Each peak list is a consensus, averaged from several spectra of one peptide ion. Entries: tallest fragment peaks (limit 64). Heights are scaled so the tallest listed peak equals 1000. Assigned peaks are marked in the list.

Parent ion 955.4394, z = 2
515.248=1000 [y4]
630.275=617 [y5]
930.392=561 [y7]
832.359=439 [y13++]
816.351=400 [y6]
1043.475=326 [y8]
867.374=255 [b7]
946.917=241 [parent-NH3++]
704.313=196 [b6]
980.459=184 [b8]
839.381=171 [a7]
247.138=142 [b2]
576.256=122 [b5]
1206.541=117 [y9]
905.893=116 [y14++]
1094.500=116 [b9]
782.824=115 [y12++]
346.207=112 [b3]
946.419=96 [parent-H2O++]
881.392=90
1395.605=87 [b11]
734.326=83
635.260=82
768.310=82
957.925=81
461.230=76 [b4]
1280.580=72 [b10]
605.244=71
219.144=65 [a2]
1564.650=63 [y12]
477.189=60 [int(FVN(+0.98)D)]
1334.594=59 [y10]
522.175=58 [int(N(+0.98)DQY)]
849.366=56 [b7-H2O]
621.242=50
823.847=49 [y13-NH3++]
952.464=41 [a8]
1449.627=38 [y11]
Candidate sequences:
#1 VFVN(+0.98)DQYLNWDPENR, probability 99%
PTMs: deamidation on N4
Formula: C86H120N22O28
Order taken from the database: P12-R15

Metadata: The material is from Zea mays. The data were collected using CID fragmentation.